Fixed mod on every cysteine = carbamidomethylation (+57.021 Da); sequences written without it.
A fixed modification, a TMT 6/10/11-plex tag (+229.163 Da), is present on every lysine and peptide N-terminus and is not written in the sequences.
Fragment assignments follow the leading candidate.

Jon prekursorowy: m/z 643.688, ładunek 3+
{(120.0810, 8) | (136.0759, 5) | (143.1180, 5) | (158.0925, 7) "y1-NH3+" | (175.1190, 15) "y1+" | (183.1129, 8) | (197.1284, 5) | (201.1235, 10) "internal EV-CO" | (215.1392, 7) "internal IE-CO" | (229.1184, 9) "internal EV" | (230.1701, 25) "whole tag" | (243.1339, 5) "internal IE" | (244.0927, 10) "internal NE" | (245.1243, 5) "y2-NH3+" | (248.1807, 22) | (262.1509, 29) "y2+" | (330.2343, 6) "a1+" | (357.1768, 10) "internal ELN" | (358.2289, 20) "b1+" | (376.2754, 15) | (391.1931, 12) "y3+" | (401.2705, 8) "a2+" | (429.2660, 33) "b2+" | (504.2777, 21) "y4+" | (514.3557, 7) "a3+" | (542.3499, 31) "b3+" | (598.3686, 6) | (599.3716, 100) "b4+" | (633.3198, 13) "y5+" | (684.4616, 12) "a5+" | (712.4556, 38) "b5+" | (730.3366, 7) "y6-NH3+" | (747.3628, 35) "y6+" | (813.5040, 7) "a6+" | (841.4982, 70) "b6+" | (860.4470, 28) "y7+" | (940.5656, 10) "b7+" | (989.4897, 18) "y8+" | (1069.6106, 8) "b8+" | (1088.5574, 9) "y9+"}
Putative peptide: QAIGIEVELNEIESR
Est. probability: 0.99
Next best: nothing close
Molecular formula: C80[13C]4H142N21[15N]O29; Theoretical neutral mass: 1928.0418 Da; Cleavages seen: 14 of 14; Protein: Nuclear pore complex protein Nup205 (NUP205, Q92621); Precursor neutral mass: 1928.042 Da

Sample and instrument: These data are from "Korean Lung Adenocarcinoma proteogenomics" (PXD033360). This one is from Homo sapiens. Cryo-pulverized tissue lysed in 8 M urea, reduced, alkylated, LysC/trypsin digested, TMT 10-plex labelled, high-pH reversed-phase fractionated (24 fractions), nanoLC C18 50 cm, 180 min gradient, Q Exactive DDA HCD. Sample details: material: lung tissue; clinical group: never-smoker lung adenocarcinoma without EGFR or ALK alteration; extract: tryptic peptides, high-pH reversed-phase fraction, global proteome; fraction: 23. Proteolysis: trypsin. The fragmentation method was HCD, and the measurements were made on Q Exactive.